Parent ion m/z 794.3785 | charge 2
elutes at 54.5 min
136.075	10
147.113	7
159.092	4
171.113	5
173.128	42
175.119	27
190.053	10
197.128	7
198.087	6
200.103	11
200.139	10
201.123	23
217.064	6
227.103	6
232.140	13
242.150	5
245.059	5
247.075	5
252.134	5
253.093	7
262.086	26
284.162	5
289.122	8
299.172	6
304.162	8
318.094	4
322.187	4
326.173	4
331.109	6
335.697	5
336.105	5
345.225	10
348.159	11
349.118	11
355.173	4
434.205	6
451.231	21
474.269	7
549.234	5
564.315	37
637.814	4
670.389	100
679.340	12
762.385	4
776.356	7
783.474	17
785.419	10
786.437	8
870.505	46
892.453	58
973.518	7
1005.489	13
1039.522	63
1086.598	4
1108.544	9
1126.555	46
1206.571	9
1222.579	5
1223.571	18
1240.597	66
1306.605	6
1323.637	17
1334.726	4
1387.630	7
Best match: SIM(ox)NSFVNDLFER [0.50]; SIM(ox)NSFVNDIFER [0.50]
Mass alone cannot separate the I and L versions.
Assignments, taking the likeliest candidate: 173.128 = a2, 175.119 = y1, 201.123 = b2, 262.086 = int(M(ox)N), 284.162 = b3-CH4SO, 304.162 = y2, 331.109 = int(M(ox)NS-H2O), 348.159 = b3, 349.118 = int(M(ox)NS), 434.205 = y3-NH3, 451.231 = y3, 549.234 = b5, 564.315 = y4, 679.340 = y5, 776.356 = y6-NH3, 892.453 = y7, 1039.522 = y8, 1108.544 = y9-H2O, 1126.555 = y9, 1222.579 = y10-H2O, 1223.571 = y10-NH3, 1240.597 = y10, 1323.637 = y11-CH4SO, 1387.630 = y11

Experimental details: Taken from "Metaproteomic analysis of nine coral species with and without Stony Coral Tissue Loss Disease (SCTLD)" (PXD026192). The sample: organism: Pseudodiploria strigosa; material: coral nubbin (tissue with skeleton). Digestion protease: trypsin. The data come from Orbitrap Fusion Lumos.